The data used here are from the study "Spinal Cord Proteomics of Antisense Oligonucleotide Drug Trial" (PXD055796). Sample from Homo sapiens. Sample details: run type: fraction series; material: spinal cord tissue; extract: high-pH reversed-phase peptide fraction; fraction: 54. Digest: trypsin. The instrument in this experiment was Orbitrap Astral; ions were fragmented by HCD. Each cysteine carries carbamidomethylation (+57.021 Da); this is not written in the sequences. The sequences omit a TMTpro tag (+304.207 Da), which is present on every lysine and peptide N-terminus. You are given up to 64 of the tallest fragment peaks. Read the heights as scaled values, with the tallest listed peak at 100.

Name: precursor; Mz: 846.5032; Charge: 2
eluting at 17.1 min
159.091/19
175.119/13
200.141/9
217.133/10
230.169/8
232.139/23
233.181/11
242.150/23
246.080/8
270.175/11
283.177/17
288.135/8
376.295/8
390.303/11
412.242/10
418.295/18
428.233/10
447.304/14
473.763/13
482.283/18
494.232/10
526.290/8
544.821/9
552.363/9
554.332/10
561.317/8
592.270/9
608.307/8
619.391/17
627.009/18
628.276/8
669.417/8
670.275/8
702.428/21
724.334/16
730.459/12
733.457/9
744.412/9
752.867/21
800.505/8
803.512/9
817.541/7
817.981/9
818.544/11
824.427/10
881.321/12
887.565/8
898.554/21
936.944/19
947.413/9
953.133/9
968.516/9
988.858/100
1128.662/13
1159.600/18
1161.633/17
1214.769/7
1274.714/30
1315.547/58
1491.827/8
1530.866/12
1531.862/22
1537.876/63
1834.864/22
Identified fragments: 175.119 -> y1 +R, 232.139 -> y2 +G, 1161.633 -> y10, 1274.714 -> y11 +L, 418.295 -> b1 +L, 800.505 -> b4-H2O, 390.303 -> a1, 159.091 -> immonium W
Top candidate: LLWTLESLVTGR
Chance of being right: 90%
Mods: only the fixed ones | Intensity explained: 14% | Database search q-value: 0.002 | From protein: Aldehyde dehydrogenase family 16 member A1 (ALDH16A1, Q8IZ83) | Location: 118-129 | Neutral mass: 1690.992 Da